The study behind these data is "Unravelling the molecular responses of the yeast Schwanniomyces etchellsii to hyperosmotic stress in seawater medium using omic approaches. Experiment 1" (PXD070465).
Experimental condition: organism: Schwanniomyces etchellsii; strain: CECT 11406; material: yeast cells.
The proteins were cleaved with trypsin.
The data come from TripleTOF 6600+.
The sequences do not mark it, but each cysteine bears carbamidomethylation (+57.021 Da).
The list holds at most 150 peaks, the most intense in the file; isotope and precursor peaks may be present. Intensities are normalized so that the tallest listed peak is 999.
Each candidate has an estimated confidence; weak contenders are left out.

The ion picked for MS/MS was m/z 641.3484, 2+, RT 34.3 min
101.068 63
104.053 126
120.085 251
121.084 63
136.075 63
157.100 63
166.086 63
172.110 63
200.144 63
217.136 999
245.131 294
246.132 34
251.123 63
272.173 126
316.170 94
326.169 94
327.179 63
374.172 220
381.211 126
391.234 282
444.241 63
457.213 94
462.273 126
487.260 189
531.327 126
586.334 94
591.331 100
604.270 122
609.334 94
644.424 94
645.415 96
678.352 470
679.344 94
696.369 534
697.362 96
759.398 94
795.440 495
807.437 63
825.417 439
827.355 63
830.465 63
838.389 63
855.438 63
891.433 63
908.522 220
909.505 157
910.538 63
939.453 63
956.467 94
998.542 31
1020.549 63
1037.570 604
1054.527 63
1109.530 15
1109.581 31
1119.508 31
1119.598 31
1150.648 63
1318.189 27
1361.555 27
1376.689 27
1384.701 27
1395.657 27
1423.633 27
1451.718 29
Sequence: MIELVSFAPFK
P(correct): 99%
Close rivals: nothing close
Modifications: none
Elemental formula: C62H96N12O15S
Bonds covered: 8 of 10
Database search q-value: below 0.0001
Marked peaks:
y3 391.23
y4 462.27
y5 609.33
y6 696.37
y7 795.44
y8 908.52
y9 1037.57
y10 1150.65
b2 245.13
b3 374.17
b4 487.26
b5 586.33
y6-H2O 678.35
y6-NH3 679.34
y9-NH3 1020.55
a2 217.14
Imm-M 104.05
b2 isotope 246.13